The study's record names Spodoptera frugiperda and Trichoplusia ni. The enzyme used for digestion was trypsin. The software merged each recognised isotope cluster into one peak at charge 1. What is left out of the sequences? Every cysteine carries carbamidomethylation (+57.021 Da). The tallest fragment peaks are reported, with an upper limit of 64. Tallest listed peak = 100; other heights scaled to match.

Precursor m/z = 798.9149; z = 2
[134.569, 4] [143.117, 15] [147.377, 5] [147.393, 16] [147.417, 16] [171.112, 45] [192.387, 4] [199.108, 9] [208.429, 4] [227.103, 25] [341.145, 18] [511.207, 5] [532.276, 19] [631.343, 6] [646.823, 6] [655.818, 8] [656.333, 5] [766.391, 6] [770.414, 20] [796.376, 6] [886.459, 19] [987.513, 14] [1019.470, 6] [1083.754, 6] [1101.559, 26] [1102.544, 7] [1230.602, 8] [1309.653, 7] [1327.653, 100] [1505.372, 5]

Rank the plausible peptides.
AVVPENTSPAVQEQK
Certainty: almost certain, 99%

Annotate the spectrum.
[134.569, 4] [unassigned] [143.117, 15] [a2] [147.377, 5] [unassigned] [147.393, 16] [unassigned] [147.417, 16] [unassigned] [171.112, 45] [b2] [192.387, 4] [unassigned] [199.108, 9] [internal PE-28] [208.429, 4] [unassigned] [227.103, 25] [internal PE] [341.145, 18] [internal PEN] [511.207, 5] [unassigned] [532.276, 19] [y4] [631.343, 6] [y5] [646.823, 6] [unassigned] [655.818, 8] [y12-17^2] [656.333, 5] [unassigned] [766.391, 6] [unassigned] [770.414, 20] [unassigned] [796.376, 6] [unassigned] [886.459, 19] [y8] [987.513, 14] [y9] [1019.470, 6] [unassigned] [1083.754, 6] [unassigned] [1101.559, 26] [y10] [1102.544, 7] [unassigned] [1230.602, 8] [y11] [1309.653, 7] [y12-18] [1327.653, 100] [y12] [1505.372, 5] [unassigned]